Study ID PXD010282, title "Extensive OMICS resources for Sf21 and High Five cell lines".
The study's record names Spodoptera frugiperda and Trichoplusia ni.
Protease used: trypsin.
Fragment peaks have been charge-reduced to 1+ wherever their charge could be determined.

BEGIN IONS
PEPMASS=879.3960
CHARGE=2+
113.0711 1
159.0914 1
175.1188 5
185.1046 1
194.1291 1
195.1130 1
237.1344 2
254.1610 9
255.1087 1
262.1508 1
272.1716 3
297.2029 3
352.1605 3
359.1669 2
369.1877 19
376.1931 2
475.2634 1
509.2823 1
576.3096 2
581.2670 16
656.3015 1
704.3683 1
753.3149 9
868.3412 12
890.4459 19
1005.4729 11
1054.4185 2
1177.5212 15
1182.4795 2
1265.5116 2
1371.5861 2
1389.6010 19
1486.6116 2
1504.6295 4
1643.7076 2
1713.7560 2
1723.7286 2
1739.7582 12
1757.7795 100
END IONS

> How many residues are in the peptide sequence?
Peptide length = 15 residues.

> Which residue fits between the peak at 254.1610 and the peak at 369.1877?
It works out to 115.0267, which fits aspartate (D) (residue mass 115.0269).

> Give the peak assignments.
y1 at 175.1188, y2 at 262.1508, y3 at 376.1931, y4 at 475.2634, y5 at 576.3096, y6 at 704.3683, y7 at 890.4459, y8 at 1005.4729, y10 at 1177.5212, y12 at 1389.6010, y13 at 1504.6295, b2 at 254.1610, b3 at 369.1877, b5 at 581.2670, b7 at 753.3149, b8 at 868.3412, b9 at 1054.4185, b10 at 1182.4795, y3-NH3 at 359.1669, y12-H2O at 1371.5861, y13-H2O at 1486.6116, y14-NH3 at 1643.7076, b2-NH3 at 237.1344, b3-NH3 at 352.1605, b11-H2O at 1265.5116, prec at 1757.7795, imm(W) at 159.0914

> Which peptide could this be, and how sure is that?
PRDPDGDDWQTVNSR [confident]

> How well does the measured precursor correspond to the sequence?
That is an error of +0.5 ppm, since the calculated m/z is 879.3955.

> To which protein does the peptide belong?
Eukaryotic translation initiation factor 3 subunit A (LOC118274470, A0A9R0DT39, Spodoptera frugiperda), residues 1160 to 1174; it is shared, with other genes numbering 1.

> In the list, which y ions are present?
y1, y2, y3, y4, y5, y6, y7, y8, y10, y12 and y13.